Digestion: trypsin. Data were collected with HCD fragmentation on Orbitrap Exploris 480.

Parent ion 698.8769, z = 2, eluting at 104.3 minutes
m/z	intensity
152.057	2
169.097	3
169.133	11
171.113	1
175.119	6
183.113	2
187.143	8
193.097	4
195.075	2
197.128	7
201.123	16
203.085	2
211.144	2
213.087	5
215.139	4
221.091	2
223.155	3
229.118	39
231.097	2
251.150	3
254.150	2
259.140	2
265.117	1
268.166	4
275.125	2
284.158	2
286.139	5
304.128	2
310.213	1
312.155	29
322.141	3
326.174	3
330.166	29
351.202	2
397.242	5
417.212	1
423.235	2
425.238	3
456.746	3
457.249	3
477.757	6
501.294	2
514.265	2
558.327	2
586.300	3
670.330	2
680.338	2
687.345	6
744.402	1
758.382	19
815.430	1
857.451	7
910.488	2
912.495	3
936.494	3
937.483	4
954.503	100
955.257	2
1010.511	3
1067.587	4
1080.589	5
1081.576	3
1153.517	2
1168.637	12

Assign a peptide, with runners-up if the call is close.
VETLPVATYFTR
Confidence: almost certain, 99%
Lower-ranked matches: n/a

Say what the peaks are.
954.503 is y8; 229.118 is b2; 312.155 is b3-H2O; 330.166 is b3; 758.382 is y6; 201.123 is a2; 1168.637 is y10; 169.133 is int(PV-CO); 187.143 is int(TL-CO); 197.128 is int(PV); 857.451 is y7; 175.119 is y1; 687.345 is y5; 477.757 is y8^2+; 213.087 is int(ET-H2O); 937.483 is y8-NH3; 215.139 is int(TL); 268.166 is int(PVA); 1067.587 is y9; 586.300 is y4; 425.238 is b4-H2O; 936.494 is y8-H2O; 231.097 is int(ET); 259.140 is y2-NH3; 423.235 is y3; 211.144 is int(LP); 265.117 is int(TY); 310.213 is int(LPV); 171.113 is int(VA)

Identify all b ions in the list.
b2 and b3.

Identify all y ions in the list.
y1, y3, y4, y5, y6, y7, y8, y9 and y10.